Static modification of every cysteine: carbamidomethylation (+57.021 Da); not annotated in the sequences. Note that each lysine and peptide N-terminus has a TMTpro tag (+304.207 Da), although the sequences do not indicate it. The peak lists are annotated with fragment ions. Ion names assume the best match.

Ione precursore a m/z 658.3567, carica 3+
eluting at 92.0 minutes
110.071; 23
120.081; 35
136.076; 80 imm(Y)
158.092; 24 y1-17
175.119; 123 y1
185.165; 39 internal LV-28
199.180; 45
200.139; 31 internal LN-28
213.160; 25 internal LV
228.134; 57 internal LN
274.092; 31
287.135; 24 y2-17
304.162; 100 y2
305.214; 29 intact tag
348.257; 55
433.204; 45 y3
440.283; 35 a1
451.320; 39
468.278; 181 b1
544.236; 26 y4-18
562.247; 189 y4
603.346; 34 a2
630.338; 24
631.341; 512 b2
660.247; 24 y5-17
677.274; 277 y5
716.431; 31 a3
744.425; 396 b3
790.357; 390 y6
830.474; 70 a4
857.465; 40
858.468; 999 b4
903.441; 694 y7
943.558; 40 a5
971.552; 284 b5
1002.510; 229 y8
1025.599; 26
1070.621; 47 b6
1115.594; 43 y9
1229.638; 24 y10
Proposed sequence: YYLNLVLIDEEER (prob. 99%)
Modified residues: only the fixed ones; Molecular formula: C84[13C]7H142N18[15N]2O28; Theoretical neutral mass: 1972.0478 Da; Error: +0.2 ppm; Share of listed intensity explained: 94%; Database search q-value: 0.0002; Source protein: Similar to Vacuolar protein sorting 26 homolog (VPS26 protein homolog), isoform CRA_a (Vps26b, M0R4K2)

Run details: Origin (species): Rattus norvegicus. Recorded for this sample: material: hippocampus; time: aged (70 weeks old at start); tmt mix: ethanol gavage and water gavage rats; fraction: 4. Protease used: trypsin. Measurements were performed with Q Exactive HF as the instrument.